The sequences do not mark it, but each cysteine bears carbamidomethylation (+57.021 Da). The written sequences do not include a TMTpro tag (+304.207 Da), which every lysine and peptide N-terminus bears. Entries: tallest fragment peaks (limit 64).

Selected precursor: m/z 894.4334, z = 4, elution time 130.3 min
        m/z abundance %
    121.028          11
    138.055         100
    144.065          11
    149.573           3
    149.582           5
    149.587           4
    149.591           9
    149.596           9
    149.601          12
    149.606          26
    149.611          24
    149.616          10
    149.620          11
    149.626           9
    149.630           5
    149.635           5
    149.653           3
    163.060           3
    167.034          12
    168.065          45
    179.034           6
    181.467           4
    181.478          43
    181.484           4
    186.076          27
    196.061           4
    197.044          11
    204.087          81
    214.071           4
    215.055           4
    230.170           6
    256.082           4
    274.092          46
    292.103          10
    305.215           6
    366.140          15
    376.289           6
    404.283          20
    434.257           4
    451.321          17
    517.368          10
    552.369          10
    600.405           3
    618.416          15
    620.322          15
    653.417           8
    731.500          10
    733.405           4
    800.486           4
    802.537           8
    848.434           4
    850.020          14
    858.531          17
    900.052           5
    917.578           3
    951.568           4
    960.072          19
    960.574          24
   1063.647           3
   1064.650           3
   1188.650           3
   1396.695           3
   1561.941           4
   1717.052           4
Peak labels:
* 451.32 = y1
* 552.37 = y2
* 653.42 = y3
* 800.49 = y4
* 404.28 = b1
* 517.37 = b2
* 618.42 = b3
* 731.50 = b4
* 802.54 = b5
* 1063.65 = b7
* 600.41 = b3-H2O
* 376.29 = a1
* 138.06 = HexNAc fragment oxonium
* 144.07 = HexNAc fragment oxonium
* 168.07 = HexNAc-2H2O oxonium
* 186.08 = HexNAc-H2O oxonium
* 204.09 = HexNAc oxonium
* 366.14 = HexHexNAc oxonium
* 858.53 = Y0^2
* 960.07 = Y1^2
* 305.22 = cleaved tag
* 960.57 = Y1^2+i
* 1064.65 = b7+i
Assignment: VLTLANFTTK carrying about 1858 Da of N-glycan of unsettled composition, taking the precursor as the M+1 isotope peak (fairly confident, 90%)

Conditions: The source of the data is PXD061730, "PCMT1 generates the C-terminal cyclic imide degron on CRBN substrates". Species listed for the study: Homo sapiens and Mus musculus. Experimental condition: run type: fraction series; material: hippocampus; tmt channels: wild type and Crbn knockout mice (4 each); fraction: 4. The digest was prepared with trypsin. Fragmentation by HCD; spectra measured on Orbitrap Eclipse.